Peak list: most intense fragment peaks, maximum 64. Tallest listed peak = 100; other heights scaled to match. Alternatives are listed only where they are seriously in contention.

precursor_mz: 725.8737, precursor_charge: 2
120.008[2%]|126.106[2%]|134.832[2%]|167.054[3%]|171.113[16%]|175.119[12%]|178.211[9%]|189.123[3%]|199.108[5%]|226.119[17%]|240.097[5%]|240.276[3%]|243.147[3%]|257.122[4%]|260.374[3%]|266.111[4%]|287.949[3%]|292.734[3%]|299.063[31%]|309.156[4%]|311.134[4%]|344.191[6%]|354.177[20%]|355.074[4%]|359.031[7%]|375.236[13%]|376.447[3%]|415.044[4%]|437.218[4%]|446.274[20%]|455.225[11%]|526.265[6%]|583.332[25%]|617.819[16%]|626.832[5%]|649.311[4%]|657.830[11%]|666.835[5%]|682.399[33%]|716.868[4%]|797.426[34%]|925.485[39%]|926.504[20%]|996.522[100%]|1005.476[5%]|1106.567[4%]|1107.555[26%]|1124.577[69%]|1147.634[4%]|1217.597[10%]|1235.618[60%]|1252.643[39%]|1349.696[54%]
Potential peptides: {"TPQQAQDVHASLR": "99%"}
Elemental formula: C60H99N21O21; Monoisotopic mass: 1449.7324 Da; Mass error: +0.3 ppm; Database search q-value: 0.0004; Neutral mass: 1449.733 Da; Peptide ends: one end was not made by the enzyme; Stretches of unproven order: S11-L12
Annotation: 175.119 is y1; 375.236 is y3; 446.274 is y4; 583.332 is y5; 682.399 is y6; 797.426 is y7; 925.485 is y8; 996.522 is y9; 1124.577 is y10; 1252.643 is y11; 626.832 is y11^2; 1349.696 is y12; 199.108 is b2; 455.225 is b4; 526.265 is b5; 1005.476 is b9; 1106.567 is y10-H2O; 1107.555 is y10-NH3; 1235.618 is y11-NH3; 617.819 is y11-H2O^2; 666.835 is y12-NH3^2; 309.156 is b3-H2O; 437.218 is b4-H2O; 171.113 is a2; 716.868 is precursor-H2O^2; 226.119 is internal PQ; 257.122 is internal QQ; 354.177 is internal PQQ

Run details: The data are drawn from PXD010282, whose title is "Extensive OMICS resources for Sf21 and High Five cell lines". Species listed for the study: Spodoptera frugiperda and Trichoplusia ni. The sample: strain: High Five; material: cells; extract: tryptic peptides, high pH reversed-phase prefractionated; method: MaxQuant Andromeda peak list, HCD FTMS. The digest was prepared with trypsin. The software merged each recognised isotope cluster into one peak at charge 1.